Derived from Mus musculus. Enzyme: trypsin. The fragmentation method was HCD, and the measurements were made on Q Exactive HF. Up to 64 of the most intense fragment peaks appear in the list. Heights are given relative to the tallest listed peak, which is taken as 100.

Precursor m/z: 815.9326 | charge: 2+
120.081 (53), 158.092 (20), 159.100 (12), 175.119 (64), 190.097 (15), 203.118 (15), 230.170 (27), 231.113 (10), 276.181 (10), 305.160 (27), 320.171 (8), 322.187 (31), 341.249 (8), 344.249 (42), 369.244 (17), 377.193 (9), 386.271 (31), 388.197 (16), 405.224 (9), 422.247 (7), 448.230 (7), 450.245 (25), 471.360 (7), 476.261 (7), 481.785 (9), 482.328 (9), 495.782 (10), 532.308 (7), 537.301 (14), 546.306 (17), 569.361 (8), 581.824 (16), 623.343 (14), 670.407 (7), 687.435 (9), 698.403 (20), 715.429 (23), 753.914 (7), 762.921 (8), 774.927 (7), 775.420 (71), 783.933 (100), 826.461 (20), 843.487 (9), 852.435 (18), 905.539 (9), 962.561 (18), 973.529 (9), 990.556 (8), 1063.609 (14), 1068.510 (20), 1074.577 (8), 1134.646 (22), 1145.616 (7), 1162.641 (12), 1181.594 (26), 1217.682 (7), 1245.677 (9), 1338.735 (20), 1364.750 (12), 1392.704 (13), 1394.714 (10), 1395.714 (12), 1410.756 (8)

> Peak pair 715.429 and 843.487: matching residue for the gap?
The step is 128.058; glutamine (Q) has residue mass 128.059 and matches it.

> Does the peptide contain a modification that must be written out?
Yes. To be listed: a TMT 6/10/11-plex tag on the N-terminus and oxidation on M9.

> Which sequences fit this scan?
[TMT6plex]-RISEQFTAM[Oxidation]FR
Certainty: 0.99

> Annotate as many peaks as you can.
{"175.119": "y1", "322.187": "y2", "386.271": "b1", "715.429": "b4", "843.487": "b5", "422.247": "b5++", "990.556": "b6", "495.782": "b6++", "546.306": "b7++", "1162.641": "b8", "581.824": "b8++", "158.092": "y1-NH3", "305.160": "y2-NH3", "405.224": "y3-CH4SO", "476.261": "y4-CH4SO", "852.435": "y7-CH4SO", "1068.510": "y9-CH4SO", "1181.594": "y10-CH4SO", "482.328": "b2-NH3", "569.361": "b3-NH3", "698.403": "b4-NH3", "826.461": "b5-NH3", "973.529": "b6-NH3", "1074.577": "b7-NH3", "537.301": "b7-H2O++", "1145.616": "b8-NH3", "1245.677": "b9-CH4SO", "471.360": "a2", "687.435": "a4", "962.561": "a6", "1134.646": "a8", "783.933": "parent-CH4SO++", "120.081": "F immonium", "230.170": "whole tag"}

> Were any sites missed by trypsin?
Missed sites: 1, after R1.

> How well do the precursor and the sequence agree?
Compared with the calculated m/z (815.9323), the error amounts to +0.4 ppm.

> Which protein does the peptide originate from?
Tubulin beta-3 chain (Tubb3, Q9ERD7), residues 380 to 390 (not unique: other genes encoding it, 5).